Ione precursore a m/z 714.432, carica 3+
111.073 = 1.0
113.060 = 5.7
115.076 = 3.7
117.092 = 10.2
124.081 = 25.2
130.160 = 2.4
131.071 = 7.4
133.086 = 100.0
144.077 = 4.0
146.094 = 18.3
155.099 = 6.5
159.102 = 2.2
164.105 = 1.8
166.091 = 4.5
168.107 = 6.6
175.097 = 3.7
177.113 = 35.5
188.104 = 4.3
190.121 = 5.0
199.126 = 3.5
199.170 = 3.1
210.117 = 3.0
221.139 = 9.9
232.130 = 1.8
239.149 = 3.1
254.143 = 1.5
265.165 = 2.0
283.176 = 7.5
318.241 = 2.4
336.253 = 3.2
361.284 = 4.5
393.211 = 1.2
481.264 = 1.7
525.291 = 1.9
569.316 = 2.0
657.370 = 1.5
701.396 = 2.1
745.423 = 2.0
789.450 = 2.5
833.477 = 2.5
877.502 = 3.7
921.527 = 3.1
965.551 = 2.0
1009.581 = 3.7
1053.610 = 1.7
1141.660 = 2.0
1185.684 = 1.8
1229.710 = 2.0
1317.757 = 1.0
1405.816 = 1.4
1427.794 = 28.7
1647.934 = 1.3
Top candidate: LFNAIVLSKLEVLGLRNNK, probability 0.60
Observed mass: 2140.274 Da
Marked peaks: 188.104 [y3++], 701.396 [y6]

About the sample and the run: Species of origin: Exaiptasia diaphana. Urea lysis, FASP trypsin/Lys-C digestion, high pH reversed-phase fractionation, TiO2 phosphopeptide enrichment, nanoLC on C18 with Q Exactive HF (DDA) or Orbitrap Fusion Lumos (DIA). Sample conditions: material: whole anemones; extract: TiO2 phosphopeptide enrichment after high pH fractionation. The proteins were cleaved with trypsin. Note that fragments of known charge are reported as if singly charged.